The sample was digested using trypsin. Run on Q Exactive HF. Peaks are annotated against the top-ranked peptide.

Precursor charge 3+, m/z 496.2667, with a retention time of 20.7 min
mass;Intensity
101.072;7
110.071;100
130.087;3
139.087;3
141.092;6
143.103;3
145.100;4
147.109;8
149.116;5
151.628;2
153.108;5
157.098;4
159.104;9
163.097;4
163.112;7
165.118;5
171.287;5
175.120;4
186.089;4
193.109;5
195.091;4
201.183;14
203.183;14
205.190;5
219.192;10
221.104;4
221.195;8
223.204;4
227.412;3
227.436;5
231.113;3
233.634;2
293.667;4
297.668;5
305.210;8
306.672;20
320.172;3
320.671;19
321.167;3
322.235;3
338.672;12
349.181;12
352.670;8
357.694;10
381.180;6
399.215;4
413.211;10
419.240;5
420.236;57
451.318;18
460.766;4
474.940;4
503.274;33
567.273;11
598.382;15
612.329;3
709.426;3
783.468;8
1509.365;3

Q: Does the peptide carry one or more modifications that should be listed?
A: Yes, namely an iTRAQ 8-plex tag on the N-terminus, oxidation on M2 and an iTRAQ 8-plex tag on K7.

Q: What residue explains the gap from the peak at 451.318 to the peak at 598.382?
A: Taking the difference yields 147.064, in agreement with phenylalanine (F), residue mass 147.068.

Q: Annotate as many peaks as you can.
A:
101.072,imm Q
110.071,imm H
305.210,whole tag
352.670,b3++
381.180,b4++
420.236,b1
451.318,y1
460.766,y5++
503.274,b2-CH4SO
567.273,b2
598.382,y2
709.426,y3-NH3
783.468,y4

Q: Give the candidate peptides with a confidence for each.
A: (+304.21)-DM(+15.99)HGQFK(+304.21)
Posterior probability: 99%

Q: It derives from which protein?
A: Protein transport protein SEC23 (SEC23A, A0A452G819), residues 393 to 399; the same sequence is also encoded elsewhere (other genes: 3).

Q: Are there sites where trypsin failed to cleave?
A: Zero missed sites.

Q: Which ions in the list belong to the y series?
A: y1, y2, y4 and y5.